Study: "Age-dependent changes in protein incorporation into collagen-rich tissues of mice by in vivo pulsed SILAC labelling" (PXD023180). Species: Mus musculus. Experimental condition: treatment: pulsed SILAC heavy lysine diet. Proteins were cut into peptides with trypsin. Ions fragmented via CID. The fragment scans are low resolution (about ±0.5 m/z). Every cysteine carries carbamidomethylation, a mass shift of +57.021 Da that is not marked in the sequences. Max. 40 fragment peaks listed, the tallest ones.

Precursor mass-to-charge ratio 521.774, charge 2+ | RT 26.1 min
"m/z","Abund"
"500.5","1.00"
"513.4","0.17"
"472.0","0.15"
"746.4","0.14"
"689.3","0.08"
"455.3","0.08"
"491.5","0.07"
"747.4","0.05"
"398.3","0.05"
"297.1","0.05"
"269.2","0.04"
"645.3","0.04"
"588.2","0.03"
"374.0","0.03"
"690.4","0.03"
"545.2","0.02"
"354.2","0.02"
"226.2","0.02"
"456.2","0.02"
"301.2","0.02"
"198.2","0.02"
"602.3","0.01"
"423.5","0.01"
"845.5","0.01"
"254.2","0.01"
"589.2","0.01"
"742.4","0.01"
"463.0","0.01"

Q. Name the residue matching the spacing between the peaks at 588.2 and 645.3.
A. The gap comes to 57.1. The residue that fits is glycine (G), residue mass 57.0.

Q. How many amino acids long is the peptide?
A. Number of residues: 11.

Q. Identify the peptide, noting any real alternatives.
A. (carb)-GPVGPHGPPGK [0.85]

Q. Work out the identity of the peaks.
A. {"y(3)": 301.2, "y(4)": 398.3, "y(5)": 455.3, "y(7)": 689.3, "y(8)": 746.4, "y(8)^2": 374.0, "y(10)^2": 472.0, "b(3)": 297.1, "b(4)": 354.2, "b(6)": 588.2, "b(7)": 645.3, "b(8)": 742.4, "a(3)": 269.2, "y(5)+i": 456.2, "b(6)+i": 589.2, "y(7)+i": 690.4, "y(8)+i": 747.4}